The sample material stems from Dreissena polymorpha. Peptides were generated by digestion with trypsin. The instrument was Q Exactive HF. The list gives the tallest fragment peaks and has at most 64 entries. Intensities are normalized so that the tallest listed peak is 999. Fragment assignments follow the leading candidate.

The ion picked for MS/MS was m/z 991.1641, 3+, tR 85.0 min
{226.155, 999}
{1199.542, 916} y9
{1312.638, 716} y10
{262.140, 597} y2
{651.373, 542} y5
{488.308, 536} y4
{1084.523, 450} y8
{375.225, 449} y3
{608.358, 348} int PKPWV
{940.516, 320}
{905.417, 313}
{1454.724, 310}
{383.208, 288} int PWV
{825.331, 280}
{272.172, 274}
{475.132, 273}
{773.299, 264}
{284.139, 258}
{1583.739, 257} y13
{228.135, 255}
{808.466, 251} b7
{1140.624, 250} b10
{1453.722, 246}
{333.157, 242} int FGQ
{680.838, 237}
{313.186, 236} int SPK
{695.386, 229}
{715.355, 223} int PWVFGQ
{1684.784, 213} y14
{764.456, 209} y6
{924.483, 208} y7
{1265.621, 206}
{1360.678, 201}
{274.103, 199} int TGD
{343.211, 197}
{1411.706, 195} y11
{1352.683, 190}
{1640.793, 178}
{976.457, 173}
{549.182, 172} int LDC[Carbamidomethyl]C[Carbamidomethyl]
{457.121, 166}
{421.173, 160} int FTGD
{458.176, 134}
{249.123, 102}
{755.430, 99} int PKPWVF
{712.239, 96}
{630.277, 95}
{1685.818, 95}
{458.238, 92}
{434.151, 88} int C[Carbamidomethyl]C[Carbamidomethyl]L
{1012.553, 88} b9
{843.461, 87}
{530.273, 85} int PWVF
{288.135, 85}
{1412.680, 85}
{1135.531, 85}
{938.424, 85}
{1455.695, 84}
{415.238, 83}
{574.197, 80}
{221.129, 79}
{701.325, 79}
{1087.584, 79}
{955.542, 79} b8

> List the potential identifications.
ISPKPWVFGQFTGDVLDC[Carbamidomethyl]C[Carbamidomethyl]LYLLDK (confident)

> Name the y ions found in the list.
y2, y3, y4, y5, y6, y7, y8, y9, y10, y11, y13 and y14.

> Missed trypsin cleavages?
Zero.

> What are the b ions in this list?
b7, b8, b9 and b10.

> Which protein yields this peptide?
Transglutaminase-like domain-containing protein (DPMN_092278, A0A9D4L232), residues 257 to 281 (shared; other genes: 2).